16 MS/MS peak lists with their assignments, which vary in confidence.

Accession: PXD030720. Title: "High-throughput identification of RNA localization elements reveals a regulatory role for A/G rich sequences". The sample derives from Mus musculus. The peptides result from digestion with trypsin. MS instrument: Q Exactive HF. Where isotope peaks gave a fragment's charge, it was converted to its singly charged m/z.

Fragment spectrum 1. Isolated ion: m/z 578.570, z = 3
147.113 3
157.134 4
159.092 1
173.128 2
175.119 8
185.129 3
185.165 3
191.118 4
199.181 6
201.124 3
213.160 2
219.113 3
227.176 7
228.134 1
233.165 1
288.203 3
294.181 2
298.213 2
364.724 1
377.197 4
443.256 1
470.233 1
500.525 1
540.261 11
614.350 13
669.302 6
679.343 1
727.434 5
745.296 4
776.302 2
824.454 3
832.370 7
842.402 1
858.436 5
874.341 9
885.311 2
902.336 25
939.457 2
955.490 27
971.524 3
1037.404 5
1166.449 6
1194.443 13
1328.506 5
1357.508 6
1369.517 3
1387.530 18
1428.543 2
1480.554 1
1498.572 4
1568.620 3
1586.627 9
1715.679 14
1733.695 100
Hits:
1) FAQPGSFEYEYAMR, carrying a calcium ion in place of two protons (+37.947 Da) at an undetermined site | fairly high
Explained peaks:
175.119: y1
191.118: a2
219.113: b2
377.197: y3
540.261: y4
669.302: y5
832.370: y6
874.341: a8
885.311: b8-NH3
902.336: b8
1166.449: a10
1194.443: b10
1357.508: b11
1369.517: y11-H2O
1387.530: y11
1428.543: b12
1498.572: y12-NH3
1568.620: y13-H2O
1586.627: y13
1733.695: prec

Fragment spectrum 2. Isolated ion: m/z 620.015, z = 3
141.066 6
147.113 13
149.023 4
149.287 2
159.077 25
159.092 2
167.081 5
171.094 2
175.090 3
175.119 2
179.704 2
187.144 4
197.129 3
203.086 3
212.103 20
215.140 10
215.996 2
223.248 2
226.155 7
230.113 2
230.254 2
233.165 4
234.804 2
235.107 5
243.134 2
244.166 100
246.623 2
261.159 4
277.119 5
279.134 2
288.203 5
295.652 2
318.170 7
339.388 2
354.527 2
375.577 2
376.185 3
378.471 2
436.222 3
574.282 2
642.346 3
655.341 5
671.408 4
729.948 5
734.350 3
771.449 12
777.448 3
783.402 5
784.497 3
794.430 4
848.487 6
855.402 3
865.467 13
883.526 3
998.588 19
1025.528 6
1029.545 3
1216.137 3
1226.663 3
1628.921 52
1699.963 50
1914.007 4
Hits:
1) ASASSTNLKDVLSNLIPK | fairly high
Formula: C80H140N22O28
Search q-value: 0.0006
Explained peaks:
141.066: b2-H2O
147.113: y1
159.077: b2
212.103: b3-H2O
226.155: y2-H2O
230.113: b3
244.166: y2
671.408: y6
771.449: y14++
784.497: y7
998.588: y9
1628.921: y15
1699.963: y16

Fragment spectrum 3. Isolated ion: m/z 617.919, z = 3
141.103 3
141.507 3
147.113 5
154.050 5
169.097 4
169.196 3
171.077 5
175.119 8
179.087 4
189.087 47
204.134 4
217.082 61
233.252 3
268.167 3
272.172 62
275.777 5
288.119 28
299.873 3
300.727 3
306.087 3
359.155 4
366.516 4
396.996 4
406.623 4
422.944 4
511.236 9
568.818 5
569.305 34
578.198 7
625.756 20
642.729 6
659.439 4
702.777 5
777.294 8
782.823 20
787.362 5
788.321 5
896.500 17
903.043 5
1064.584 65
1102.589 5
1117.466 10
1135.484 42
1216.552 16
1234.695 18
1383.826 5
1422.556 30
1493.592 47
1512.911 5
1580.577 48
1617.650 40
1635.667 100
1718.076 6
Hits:
1) SEAAAGDDGSQQQPAEPR plus a calcium ion in place of two protons (+37.947 Da), site not determined | low
Explained peaks:
141.103: int. PA-CO
169.097: int. PA
175.119: y1
189.087: a2
217.082: b2
272.172: y2
288.119: b3
359.155: b4
569.305: y5
625.756: y11++
702.777: y13-H2O++
782.823: y15++
1422.556: y13
1493.592: y14
1580.577: b16
1617.650: y16-H2O
1635.667: y16

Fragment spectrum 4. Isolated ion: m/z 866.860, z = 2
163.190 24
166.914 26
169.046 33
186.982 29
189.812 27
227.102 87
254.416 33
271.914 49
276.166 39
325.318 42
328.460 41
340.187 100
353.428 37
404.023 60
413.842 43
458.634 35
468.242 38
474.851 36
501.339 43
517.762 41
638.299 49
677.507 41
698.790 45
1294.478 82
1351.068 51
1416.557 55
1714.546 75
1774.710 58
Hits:
1) PELVNDDDEEADDTR | medium
Explained peaks:
227.102: b2
276.166: y2
340.187: b3
1294.478: y11

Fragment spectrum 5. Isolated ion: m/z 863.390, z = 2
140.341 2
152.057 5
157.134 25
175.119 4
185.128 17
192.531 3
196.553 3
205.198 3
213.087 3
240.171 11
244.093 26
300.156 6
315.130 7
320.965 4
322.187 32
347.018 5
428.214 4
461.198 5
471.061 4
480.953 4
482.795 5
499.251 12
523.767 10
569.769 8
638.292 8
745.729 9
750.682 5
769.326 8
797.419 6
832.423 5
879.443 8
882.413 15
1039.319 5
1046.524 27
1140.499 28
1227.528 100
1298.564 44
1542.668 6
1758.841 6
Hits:
1) ALDQASEEIW(diox)NDFR | fairly high
Formula: C74H108N20O28
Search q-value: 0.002
Explained peaks:
157.134: a2
175.119: y1
185.128: b2
244.093: int. DQ
300.156: b3
315.130: int. DQA
322.187: y2
428.214: b4
499.251: b5
769.326: y5
882.413: y6
1140.499: y8
1227.528: y9
1298.564: y10

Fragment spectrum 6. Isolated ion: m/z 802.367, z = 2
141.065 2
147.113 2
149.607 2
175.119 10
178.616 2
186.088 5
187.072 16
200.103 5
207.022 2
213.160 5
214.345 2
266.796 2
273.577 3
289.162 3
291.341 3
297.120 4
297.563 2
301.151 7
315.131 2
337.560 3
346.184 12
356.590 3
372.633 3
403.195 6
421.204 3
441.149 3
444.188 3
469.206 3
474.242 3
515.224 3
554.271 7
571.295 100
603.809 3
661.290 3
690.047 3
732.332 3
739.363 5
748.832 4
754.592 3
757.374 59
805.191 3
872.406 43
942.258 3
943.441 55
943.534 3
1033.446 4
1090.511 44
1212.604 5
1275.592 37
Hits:
1) AAGEGQFAN(deam)WPQGNR | high
Formula: C69H98N22O23
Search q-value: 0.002
Explained peaks:
175.119: y1
186.088: int. GQ
187.072: int. GE
200.103: b3
289.162: y2
297.120: int. EGQ-H2O
315.131: int. EGQ
346.184: y3
474.242: y4
554.271: y5-NH3
571.295: y5
661.290: b7
732.332: b8
757.374: y6
872.406: y7
943.441: y8
1033.446: b10
1090.511: y9
1275.592: y11

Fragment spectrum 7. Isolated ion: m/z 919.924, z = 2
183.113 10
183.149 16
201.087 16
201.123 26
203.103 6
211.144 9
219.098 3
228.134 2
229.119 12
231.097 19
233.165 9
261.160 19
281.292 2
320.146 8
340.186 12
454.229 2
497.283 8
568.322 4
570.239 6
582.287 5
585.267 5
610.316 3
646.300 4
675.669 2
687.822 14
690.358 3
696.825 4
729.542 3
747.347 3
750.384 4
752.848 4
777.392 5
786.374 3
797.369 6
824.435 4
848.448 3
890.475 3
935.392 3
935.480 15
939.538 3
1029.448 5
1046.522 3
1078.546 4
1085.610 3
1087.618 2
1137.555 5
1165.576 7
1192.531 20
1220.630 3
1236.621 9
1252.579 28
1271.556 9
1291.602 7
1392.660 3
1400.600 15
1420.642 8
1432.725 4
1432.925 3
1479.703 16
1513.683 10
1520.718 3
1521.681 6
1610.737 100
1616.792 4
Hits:
1) EVPLENQLQSMEVTEA plus a sodium ion in place of a proton (+21.982 Da), site not determined | fairly high
Explained peaks:
183.149: int. PL-CO
201.087: y2-H2O
201.123: a2
203.103: int. TE-CO
211.144: int. PL
219.098: y2
229.119: b2
231.097: int. TE
320.146: y3
340.186: int. PLE
454.229: int. PLEN
570.239: y5
582.287: int. PLENQ
1029.448: y9
1252.579: b11-NH3
1271.556: y11
1400.600: y12
1420.642: b12
1513.683: y13
1610.737: y14

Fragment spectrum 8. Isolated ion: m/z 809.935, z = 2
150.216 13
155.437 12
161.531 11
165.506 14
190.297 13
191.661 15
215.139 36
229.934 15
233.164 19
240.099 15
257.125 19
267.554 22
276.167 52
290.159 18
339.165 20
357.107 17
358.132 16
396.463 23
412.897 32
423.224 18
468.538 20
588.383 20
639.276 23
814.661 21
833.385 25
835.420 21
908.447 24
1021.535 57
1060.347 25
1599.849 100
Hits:
1) QQVQILLQEFDTR with an M+1 precursor | fairly high
Formula: C71H116N20O23
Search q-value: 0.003
Explained peaks:
240.099: b2-NH3
257.125: b2
276.167: y2
339.165: b3-NH3
908.447: y7
1021.535: y8

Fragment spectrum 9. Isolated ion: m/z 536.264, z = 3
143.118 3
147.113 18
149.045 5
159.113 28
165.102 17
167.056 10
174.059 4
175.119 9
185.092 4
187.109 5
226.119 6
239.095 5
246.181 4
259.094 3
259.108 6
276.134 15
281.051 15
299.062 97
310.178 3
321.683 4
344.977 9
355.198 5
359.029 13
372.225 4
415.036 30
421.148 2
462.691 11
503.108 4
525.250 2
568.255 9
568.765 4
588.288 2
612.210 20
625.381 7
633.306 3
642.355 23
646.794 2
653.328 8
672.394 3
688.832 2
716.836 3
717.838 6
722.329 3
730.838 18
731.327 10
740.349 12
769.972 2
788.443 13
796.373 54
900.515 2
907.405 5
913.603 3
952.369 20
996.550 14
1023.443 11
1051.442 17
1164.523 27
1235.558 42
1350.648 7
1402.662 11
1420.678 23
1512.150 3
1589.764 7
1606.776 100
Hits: unknown

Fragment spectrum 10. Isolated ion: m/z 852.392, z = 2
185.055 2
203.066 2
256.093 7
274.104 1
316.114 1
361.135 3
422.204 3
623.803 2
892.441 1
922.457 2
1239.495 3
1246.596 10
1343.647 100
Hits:
1) DSASPPEQLELDGW(diox)K | low
Explained peaks:
185.055: b2-H2O
203.066: b2
256.093: b3-H2O
274.104: b3
361.135: b4
422.204: y3
623.803: y10++
892.441: y7
1246.596: y10
1343.647: y11

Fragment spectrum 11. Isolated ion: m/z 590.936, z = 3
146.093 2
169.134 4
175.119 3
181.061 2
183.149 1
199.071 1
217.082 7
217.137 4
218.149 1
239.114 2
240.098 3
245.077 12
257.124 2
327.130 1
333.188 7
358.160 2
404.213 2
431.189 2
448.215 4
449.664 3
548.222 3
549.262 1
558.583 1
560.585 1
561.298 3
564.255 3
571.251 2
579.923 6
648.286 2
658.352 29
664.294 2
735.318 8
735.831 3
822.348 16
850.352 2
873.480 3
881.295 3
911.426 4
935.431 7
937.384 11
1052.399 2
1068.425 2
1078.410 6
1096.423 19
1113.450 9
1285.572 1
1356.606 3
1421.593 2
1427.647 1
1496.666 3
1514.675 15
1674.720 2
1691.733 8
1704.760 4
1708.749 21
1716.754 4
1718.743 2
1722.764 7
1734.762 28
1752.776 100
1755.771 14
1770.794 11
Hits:
1) QQSAAASTDSKPIDASR with a calcium ion in place of two protons (+37.947 Da); the site is not settled | fairly high
Explained peaks:
175.119: y1
239.114: b2-H2O
240.098: b2-NH3
257.124: b2
327.130: b3-NH3
333.188: y3
431.189: y4-NH3
448.215: y4
548.222: b11-H2O++
561.298: y5
564.255: y10++
658.352: y6
873.480: y8
881.295: b9-NH3
1096.423: b11-NH3
1113.450: b11
1285.572: y12
1356.606: y13
1421.593: b14-NH3
1427.647: y14
1496.666: y15-H2O
1514.675: y15
1770.794: prec

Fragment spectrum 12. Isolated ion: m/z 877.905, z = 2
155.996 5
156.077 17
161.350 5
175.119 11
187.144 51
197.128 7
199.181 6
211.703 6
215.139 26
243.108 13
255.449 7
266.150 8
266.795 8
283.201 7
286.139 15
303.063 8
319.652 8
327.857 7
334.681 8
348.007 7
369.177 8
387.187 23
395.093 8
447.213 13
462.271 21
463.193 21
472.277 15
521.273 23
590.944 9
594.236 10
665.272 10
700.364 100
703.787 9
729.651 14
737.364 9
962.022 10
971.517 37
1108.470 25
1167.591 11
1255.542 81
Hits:
1) TLDGIFSEQVAMGYSH | high
Formula: C77H115N19O26S
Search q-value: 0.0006
Explained peaks:
156.077: y1
187.144: a2
197.128: b2-H2O
215.139: b2
243.108: y2
286.139: int. LDG
369.177: b4-H2O
387.187: b4
463.193: y4
594.236: y5
665.272: y6
1108.470: y10
1255.542: y11

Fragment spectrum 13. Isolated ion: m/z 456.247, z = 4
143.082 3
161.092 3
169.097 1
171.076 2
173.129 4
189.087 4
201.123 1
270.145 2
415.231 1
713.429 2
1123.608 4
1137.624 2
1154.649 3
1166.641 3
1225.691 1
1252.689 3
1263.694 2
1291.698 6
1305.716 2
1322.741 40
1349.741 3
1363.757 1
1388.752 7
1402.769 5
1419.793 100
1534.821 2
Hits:
1) APPPAVAAREPPAPPQQQ | low
Explained peaks:
169.097: b2
1137.624: b12-NH3
1154.649: b12
1225.691: b13
1305.716: b14-NH3
1322.741: b14
1388.752: y13
1402.769: b15-NH3
1419.793: b15

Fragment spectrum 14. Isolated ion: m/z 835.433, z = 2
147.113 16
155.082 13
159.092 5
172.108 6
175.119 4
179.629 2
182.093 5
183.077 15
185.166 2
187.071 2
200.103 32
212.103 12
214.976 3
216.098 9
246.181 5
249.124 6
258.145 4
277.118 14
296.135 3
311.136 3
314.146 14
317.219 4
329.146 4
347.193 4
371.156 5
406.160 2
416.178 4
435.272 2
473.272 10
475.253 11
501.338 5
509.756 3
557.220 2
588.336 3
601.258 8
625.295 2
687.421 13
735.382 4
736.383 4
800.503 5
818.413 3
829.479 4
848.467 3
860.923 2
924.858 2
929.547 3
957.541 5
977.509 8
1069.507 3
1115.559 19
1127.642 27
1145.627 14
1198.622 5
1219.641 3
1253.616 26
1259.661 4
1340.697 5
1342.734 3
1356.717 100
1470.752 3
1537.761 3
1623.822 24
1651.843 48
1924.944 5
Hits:
1) QANPNSEEIWLAAVK | high
Formula: C74H116N20O24
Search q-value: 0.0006
Explained peaks:
147.113: y1
159.092: imm W
172.108: a2
182.093: b2-H2O
183.077: b2-NH3
200.103: b2
212.103: int. NP
246.181: y2
296.135: b3-H2O
314.146: b3
317.219: y3
501.338: y5
557.220: int. PNSEE
687.421: y6
800.503: y7
929.547: y8
1145.627: y10
1259.661: y11
1356.717: y12
1470.752: y13

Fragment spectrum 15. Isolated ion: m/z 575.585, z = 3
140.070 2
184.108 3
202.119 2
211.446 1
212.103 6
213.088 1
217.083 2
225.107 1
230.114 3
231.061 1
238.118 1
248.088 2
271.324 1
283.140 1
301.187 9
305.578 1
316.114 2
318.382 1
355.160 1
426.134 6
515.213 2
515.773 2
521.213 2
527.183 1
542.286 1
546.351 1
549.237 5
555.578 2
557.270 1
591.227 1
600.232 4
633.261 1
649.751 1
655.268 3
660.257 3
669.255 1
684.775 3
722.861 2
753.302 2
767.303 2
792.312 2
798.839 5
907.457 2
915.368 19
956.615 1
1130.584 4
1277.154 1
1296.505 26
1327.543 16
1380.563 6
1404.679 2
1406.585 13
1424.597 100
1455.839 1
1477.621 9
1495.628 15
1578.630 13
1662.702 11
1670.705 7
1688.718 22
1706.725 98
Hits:
1) QTAPGAEAEGSTSQAPGK + a calcium ion in place of two protons (+37.947 Da) (site open) | low
Explained peaks:
202.119: a2
212.103: b2-H2O
213.088: b2-NH3
230.114: b2
283.140: b3-H2O
301.187: y3
655.268: y14-H2O++
798.839: y17++
1327.543: y14
1406.585: y15-H2O
1424.597: y15
1477.621: y16-H2O
1495.628: y16
1578.630: b17

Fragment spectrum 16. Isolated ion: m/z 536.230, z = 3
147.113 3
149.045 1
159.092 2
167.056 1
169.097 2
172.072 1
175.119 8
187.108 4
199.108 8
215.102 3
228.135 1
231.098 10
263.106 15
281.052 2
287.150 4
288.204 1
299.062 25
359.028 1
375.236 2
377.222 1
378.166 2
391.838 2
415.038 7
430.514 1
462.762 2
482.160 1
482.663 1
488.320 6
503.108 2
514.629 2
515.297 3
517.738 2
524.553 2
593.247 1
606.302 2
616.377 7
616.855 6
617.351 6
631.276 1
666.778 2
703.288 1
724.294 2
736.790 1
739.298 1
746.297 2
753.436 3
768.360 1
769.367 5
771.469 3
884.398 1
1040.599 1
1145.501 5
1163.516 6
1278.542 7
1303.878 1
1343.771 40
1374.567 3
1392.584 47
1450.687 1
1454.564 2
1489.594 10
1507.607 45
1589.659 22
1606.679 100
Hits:
1) VDNDENEHQLSLR plus a calcium ion in place of two protons (+37.947 Da), site not determined | fairly high
Explained peaks:
175.119: y1
187.108: a2
215.102: b2
288.204: y2
375.236: y3
377.222: y6++
488.320: y4
517.738: y8++
616.377: y5
753.436: y6
1145.501: y9-H2O
1163.516: y9
1278.542: y10
1374.567: y11-H2O
1392.584: y11
1489.594: y12-H2O
1507.607: y12
1606.679: prec